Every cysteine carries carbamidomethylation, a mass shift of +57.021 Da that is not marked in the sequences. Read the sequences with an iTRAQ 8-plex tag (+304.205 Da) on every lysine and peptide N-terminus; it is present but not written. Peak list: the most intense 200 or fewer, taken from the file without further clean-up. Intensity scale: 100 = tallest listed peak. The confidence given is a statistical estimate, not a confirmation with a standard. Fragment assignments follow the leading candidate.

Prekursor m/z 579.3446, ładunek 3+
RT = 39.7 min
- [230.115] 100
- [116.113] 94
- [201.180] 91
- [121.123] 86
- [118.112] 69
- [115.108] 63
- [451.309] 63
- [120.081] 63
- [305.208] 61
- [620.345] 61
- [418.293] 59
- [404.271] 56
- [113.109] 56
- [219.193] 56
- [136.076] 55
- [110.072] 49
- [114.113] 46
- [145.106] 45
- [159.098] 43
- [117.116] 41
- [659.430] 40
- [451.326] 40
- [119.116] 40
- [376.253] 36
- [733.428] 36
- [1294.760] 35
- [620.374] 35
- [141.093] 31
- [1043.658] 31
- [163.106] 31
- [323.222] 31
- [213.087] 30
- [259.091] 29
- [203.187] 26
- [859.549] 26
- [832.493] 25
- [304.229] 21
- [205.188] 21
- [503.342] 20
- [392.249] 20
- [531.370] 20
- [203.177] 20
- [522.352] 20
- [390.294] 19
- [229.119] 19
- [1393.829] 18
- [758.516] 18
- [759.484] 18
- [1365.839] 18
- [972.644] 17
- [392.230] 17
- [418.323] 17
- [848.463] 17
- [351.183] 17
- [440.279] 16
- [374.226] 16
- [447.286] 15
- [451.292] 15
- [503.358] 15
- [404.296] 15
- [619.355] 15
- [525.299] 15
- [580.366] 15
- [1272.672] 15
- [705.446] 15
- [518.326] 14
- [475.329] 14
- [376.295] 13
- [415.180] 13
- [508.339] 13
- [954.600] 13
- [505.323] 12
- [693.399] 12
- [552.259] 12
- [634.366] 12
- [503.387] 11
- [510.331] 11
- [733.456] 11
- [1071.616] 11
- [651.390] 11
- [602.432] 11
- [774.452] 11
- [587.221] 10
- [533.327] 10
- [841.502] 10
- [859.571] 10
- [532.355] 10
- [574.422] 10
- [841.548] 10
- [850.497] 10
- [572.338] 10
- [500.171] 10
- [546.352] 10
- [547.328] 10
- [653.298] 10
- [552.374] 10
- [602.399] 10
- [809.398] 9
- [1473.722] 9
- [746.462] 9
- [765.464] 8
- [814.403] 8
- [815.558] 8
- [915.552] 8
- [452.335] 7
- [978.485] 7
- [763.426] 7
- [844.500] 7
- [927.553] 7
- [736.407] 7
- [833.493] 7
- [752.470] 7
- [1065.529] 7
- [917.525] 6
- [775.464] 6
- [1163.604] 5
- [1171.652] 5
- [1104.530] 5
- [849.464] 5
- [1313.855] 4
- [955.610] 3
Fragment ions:
- 230.12: y2
- 418.29: b1
- 531.37: b2
- 659.43: b4
- 758.52: b5
- 859.55: b6
- 972.64: b7
- 1043.66: b8
- 1294.76: b11
- 1393.83: b12
- 213.09: y2-17
- 841.55: b6-18
- 390.29: a1
- 503.39: a2
- 574.42: a3
- 1365.84: a12
- 110.07: imm(H)
- 305.21: whole tag
- 113.11: reporter ion
- 114.11: reporter ion
- 115.11: reporter ion
- 116.11: reporter ion
- 117.12: reporter ion
- 118.11: reporter ion
- 119.12: reporter ion
Possible identities:
- LLAGVTIAHGGVLPN: confident
Mods: only the fixed ones | Calculated mass: 1735.0299 Da | Explained intensity: 35% | Bonds covered: 10 of 14 | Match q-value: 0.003 | Residues whose order the peaks leave open: A3-G4, H9-G11, P14-N15

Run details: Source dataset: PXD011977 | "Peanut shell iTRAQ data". Source organism: Arachis hypogaea. Sample conditions: run type: fraction series; material: shell; extract: high-pH reversed-phase peptide fraction; itraq channels: mixed treatment conditions. Cleavage enzyme: trypsin. Instrument of acquisition: TripleTOF 5600.